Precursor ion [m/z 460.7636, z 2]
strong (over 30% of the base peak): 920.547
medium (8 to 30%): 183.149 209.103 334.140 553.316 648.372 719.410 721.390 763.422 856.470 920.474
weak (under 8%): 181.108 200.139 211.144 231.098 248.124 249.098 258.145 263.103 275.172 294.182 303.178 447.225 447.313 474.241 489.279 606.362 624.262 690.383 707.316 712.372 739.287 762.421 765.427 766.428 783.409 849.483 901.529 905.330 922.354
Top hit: AKDFALQK [very strong, 99%]
Elemental formula: C42H69N11O12
Mass error: -0.1 ppm
Cleavages seen: 4 of 7
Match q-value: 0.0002
Protein match: GrpE protein homolog, mitochondrial (MGE1, P38523)
Protein positions: 109-116
Residues the ladder does not order: F4-L6, Q7-K8
Interpreted peaks: 721.390 y6; 849.483 y7; 258.145 y2-17; 606.362 y5; 200.139 b2; 275.172 y2

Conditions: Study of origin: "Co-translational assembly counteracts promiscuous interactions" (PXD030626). The analysed material came from Saccharomyces cerevisiae. The sample: material: affinity pull-down eluate. Digestion protease: trypsin. The peptides were measured on Orbitrap Fusion Lumos. Charge deconvolution was applied to those fragments whose charge was readable.